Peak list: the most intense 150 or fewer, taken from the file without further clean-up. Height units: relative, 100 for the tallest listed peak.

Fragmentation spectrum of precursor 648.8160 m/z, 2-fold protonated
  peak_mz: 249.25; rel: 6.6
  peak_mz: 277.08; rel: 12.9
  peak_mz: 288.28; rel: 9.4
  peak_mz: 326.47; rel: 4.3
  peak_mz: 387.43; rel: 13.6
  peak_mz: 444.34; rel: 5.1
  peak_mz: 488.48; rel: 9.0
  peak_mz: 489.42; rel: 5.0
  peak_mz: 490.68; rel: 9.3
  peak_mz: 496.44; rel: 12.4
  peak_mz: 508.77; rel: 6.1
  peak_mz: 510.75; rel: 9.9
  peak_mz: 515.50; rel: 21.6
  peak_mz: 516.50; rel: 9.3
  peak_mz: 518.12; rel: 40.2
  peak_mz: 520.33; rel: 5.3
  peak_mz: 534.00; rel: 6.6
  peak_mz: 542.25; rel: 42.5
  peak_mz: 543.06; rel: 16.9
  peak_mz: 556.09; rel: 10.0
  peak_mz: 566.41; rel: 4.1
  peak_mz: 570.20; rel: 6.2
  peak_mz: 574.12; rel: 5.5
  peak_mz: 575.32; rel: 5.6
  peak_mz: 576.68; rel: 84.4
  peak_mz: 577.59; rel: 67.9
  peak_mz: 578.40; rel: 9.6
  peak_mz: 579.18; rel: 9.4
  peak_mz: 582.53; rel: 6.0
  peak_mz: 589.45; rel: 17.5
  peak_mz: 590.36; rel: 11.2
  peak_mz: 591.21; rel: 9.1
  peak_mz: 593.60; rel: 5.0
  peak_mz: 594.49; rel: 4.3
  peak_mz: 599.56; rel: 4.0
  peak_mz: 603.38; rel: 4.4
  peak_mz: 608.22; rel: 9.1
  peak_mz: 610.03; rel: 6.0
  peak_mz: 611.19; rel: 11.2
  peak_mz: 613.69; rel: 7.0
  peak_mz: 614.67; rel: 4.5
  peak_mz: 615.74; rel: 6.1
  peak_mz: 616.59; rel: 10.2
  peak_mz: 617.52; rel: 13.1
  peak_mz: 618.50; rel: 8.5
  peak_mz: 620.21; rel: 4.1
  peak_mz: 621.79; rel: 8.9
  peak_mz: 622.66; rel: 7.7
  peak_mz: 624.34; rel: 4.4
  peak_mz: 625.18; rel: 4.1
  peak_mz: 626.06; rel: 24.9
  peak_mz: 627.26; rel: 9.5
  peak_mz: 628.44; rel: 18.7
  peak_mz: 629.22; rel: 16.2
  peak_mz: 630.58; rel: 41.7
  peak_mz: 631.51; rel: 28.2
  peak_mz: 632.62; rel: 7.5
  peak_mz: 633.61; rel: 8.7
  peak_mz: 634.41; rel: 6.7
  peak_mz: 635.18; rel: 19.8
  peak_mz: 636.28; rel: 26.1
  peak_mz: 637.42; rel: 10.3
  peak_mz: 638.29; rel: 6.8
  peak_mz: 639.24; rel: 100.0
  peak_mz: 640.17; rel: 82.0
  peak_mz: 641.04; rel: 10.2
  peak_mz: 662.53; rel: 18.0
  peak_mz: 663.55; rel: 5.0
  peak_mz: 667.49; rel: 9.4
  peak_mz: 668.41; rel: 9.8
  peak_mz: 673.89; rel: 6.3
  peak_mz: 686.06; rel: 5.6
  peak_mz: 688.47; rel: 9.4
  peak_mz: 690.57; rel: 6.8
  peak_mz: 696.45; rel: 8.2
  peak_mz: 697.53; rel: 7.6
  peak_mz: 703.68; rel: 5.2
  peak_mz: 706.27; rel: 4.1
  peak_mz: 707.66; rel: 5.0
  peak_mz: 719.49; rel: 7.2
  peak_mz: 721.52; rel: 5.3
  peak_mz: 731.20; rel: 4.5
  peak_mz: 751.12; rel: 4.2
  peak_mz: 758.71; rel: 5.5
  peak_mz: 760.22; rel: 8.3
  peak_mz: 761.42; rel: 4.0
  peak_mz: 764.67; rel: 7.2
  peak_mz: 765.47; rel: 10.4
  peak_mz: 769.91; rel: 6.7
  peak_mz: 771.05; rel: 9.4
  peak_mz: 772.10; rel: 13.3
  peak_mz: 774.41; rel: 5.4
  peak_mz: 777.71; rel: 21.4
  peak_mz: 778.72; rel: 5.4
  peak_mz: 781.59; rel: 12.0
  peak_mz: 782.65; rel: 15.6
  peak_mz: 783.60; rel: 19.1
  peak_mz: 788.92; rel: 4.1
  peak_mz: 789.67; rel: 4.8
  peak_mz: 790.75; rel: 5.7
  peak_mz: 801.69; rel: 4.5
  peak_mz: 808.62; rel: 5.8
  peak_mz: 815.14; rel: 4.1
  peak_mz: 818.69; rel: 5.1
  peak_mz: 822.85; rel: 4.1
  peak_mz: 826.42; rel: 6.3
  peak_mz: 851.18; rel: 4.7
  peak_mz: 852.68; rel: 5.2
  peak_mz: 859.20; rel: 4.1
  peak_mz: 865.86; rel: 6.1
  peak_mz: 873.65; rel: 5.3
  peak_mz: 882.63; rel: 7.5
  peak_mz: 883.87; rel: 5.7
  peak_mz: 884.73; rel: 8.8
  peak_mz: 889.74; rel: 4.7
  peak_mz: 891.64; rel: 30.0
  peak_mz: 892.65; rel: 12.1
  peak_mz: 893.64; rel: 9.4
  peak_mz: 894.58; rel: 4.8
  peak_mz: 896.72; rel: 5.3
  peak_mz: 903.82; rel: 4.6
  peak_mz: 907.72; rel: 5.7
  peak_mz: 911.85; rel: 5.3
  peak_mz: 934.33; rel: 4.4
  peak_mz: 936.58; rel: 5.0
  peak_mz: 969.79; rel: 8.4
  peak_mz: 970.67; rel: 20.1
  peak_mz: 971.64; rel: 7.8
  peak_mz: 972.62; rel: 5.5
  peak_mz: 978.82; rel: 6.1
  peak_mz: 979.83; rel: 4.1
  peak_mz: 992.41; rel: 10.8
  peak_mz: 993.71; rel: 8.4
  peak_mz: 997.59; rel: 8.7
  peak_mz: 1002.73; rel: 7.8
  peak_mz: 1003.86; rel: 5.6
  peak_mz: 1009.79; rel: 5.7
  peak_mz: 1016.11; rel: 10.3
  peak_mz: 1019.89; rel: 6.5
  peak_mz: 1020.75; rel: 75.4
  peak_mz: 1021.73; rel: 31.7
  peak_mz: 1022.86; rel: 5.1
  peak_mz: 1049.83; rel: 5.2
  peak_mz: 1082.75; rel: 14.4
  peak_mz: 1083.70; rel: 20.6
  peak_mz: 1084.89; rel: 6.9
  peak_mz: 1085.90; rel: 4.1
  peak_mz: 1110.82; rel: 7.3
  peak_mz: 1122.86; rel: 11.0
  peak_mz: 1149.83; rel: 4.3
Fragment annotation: 288.28 -> y2 +LR | 387.43 -> y3 +V | 515.50 -> y4 +Q | 662.53 -> y5 +F | 777.71 -> y6 +D | 891.64 -> y7 +N | 1020.75 -> y8 +E | 277.08 -> b2 +FE | 520.33 -> b4 +EN | 635.18 -> b5 +D | 782.65 -> b6 +F | 873.65 -> y7-H2O | 1002.73 -> y8-H2O | 765.47 -> b6-NH3 | 249.25 -> a2 | 516.50 -> y4+i | 663.55 -> y5+i | 778.72 -> y6+i | 892.65 -> y7+i | 1003.86 -> y8-H2O+i | 1021.73 -> y8+i
Leading candidate: FEENDFQVLR
Estimated probability: 99%
Calculated monoisotopic mass: 1295.6146 Da
Error: +2.2 ppm
Bond coverage: 7 of 9
Measured neutral mass: 1295.617 Da

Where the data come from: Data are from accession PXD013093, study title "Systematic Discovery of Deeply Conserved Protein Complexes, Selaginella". Material from Selaginella moellendorffii was analysed. Recorded for this sample: run type: fraction series; material: green tissue; extract: native protein extract, size exclusion chromatography; fraction: SEC fraction 06. The protease used was trypsin. MS/MS acquired on Orbitrap Fusion Lumos. Fragment m/z values are accurate only to about 0.5.